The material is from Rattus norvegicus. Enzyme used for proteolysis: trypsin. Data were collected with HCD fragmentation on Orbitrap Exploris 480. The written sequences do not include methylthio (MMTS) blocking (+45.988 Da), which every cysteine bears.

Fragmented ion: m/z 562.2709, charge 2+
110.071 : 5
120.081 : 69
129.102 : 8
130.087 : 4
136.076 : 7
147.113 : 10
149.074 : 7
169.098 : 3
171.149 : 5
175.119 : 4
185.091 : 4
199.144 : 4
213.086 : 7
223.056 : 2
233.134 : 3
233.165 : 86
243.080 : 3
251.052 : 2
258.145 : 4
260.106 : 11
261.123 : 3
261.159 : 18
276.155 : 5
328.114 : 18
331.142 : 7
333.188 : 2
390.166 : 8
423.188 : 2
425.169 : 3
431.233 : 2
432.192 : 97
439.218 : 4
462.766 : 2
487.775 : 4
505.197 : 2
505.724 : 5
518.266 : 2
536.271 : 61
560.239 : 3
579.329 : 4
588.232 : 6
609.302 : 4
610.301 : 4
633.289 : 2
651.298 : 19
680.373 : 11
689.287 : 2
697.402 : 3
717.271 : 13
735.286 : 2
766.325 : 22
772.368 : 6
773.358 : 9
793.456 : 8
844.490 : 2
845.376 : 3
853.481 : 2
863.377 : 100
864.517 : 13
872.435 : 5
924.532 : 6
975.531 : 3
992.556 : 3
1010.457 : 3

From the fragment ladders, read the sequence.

The precursor at m/z 562.2709 with charge 2+ has a neutral mass of 1122.527 Da.

y ladder from the C-terminus, baseline water + proton = 19.018:
y1 147.113: +128.095 = K
y2 276.155: +129.042 = E
y3 439.218: +163.063 = Y
y4 536.271: +97.053 = P
y5 651.298: +115.027 = D
y6 766.325: +115.027 = D
y7 863.377: +97.052 = P
Gap between the last y ion and the whole peptide (MH+): 260.16 = maybe F + L/I; order not shown

These steps get as far as [gap 260.16]PDDPYEK, leaving the gaps open.

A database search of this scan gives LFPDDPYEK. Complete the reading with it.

- LF: calculated 260.152, observed 260.16
Its calculated mass is 1122.523 Da, and the precursor gives 1122.527.

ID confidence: 99%
Fragment assignments:
imm(F)	120.08
y1-H2O	129.10
y1-NH3	130.09
imm(Y)	136.08
y1	147.11
PD-CO internal	185.09
PD internal	213.09
a2	233.17
y2-H2O	258.15
PY internal	261.12
b2	261.16
y2	276.16
PDD internal	328.11
PYE internal	390.17
y7-H2O²⁺	423.19
PDDP internal	425.17
y7²⁺	432.19
y3	439.22
y8²⁺	505.72
y4	536.27
PDDPY internal	588.23
y5-H2O	633.29
y5	651.30
PDDPYE internal	717.27
y6	766.33
y7	863.38
Probably mixed in: MQALTYLQR [z=2] - y1 175.12, b2 260.11, b3 331.14, y5 680.37, y6 793.46, y8 992.56